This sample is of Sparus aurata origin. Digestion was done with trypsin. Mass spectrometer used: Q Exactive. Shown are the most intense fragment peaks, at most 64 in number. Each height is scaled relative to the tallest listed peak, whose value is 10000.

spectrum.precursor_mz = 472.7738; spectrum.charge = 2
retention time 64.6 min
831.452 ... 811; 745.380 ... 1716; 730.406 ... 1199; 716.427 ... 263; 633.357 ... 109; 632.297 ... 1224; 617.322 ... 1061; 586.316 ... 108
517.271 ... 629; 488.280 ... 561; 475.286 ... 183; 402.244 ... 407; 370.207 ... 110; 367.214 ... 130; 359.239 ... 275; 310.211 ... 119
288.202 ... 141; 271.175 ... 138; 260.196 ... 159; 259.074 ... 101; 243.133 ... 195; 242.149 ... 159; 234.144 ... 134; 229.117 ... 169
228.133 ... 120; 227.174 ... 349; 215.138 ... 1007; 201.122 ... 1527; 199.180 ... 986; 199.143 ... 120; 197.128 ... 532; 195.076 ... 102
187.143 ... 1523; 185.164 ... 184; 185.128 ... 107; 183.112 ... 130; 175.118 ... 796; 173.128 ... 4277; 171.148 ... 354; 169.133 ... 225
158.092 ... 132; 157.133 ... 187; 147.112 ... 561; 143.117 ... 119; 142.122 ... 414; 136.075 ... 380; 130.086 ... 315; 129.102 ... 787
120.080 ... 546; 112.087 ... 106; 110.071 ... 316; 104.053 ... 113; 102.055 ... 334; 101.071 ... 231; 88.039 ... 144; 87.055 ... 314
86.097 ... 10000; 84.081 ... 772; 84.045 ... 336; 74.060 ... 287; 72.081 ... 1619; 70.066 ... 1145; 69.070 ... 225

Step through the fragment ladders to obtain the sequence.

The precursor appears at m/z 472.7738 with charge 2+; its neutral mass is 943.533 Da.

For the y series, read from the C-terminus and start from water plus a proton (19.018):
y1 175.118: +156.100 = R
y2 288.202: +113.084 = L/I
y3 359.239: +71.037 = A
y4 488.280: +129.041 = E
y5 617.322: +129.042 = E
y6 730.406: +113.084 = L/I
y7 831.452: +101.046 = T
From the last y ion up to MH+: 113.09 = L/I

The peptide in the match is ITIEEAIR, at 943.534 Da by calculation. Note that the steps do not separate L from I.

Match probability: 99%
What each peak is:
74.060  Imm-T
84.045  Imm-E-H2O
86.097  Imm-L/I
102.055  Imm-E
112.087  Imm-R-NH3
157.133  AI-CO internal
158.092  y1-NH3+
175.118  y1+
185.128  AI internal
187.143  a2+
197.128  b2-H2O+
215.138  b2+
243.133  IE internal
271.175  y2-NH3+
288.202  y2+
310.211  b3-H2O+
359.239  y3+
488.280  y4+
617.322  y5+
730.406  y6+
831.452  y7+
Likely also present: SLLDDNLR, charge 2, m/z 473.25; its peaks: b2+ 201.122, y3+ 402.244, y4+ 517.271, y5+ 632.297, y6+ 745.380